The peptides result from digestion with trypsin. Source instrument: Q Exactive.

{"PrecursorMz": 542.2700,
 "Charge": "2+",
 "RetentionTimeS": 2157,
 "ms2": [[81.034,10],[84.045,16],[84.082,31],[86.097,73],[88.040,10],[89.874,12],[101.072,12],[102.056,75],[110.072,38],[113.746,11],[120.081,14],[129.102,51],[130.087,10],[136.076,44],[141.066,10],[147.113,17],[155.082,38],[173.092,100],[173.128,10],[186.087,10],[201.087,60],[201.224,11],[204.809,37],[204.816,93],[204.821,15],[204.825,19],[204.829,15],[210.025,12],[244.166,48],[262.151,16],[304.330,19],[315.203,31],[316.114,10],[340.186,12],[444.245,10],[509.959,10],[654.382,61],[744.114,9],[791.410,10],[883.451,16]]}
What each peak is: 147.11 [y1+] | 244.17 [y2+] | 315.20 [y3+] | 444.25 [y4+] | 654.38 [y6+] | 883.45 [y8+] | 201.09 [b2+] | 316.11 [b3+] | 129.10 [y1-H2O+] | 130.09 [y1-NH3+] | 173.09 [a2+] | 340.19 [PIE internal] | 84.05 [E-H2O immonium] | 84.08 [K-NH3 immonium] | 86.10 [L/I immonium] | 88.04 [D immonium] | 102.06 [E immonium]
First choice: AEDNPIEAPK 99%
Formula: C46H74N12O18
Monoisotopic mass: 1082.5244 Da
Precursor error: +1.0 ppm
Explained intensity: 57%
Precursor neutral mass: 1082.525 Da
Order not fixed by the main ion series: A1-E2, P5-I6